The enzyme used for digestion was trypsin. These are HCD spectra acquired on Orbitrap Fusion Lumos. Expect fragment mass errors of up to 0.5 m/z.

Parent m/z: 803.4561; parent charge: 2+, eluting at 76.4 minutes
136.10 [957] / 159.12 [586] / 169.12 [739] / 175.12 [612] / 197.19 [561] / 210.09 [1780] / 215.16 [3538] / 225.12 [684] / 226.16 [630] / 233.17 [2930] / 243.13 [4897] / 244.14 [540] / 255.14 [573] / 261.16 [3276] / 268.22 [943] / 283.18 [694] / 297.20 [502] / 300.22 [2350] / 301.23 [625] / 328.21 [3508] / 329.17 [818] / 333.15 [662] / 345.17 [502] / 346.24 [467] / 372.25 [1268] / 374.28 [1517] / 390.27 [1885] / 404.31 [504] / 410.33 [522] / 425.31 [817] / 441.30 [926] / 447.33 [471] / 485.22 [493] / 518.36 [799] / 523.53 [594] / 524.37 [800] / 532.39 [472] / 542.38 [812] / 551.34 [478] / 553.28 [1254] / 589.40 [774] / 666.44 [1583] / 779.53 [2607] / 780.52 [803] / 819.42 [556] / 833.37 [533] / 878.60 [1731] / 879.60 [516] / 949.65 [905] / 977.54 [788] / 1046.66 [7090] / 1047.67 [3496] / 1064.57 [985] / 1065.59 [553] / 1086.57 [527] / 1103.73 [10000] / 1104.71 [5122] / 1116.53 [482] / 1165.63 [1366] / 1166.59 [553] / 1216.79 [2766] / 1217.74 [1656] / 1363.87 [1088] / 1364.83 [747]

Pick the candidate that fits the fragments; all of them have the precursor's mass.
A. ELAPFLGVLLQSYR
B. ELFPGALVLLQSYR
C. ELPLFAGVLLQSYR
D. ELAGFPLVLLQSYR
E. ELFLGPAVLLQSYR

E
Matching b and y ions: 9 for A, 10 for B, 8 for C, 9 for D and 14 for E.

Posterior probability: 0.99
Peaks accounted for:
175.12  y1 +R
425.31  y3 +SY
553.28  y4 +Q
666.44  y5 +L
779.53  y6 +L
878.60  y7 +V
949.65  y8 +A
1046.66  y9 +P
1103.73  y10 +G
1216.79  y11 +L
1363.87  y12 +F
243.13  b2 +EL
390.27  b3 +F
1086.57  y10-NH3
225.12  b2-H2O
372.25  b3-H2O
485.22  b4-H2O
542.38  b5-H2O
215.16  a2
532.39  a5
136.10  imm(Y)
780.52  y6 isotope
879.60  y7 isotope
1047.67  y9 isotope
1104.71  y10 isotope
1217.74  y11 isotope
1364.83  y12 isotope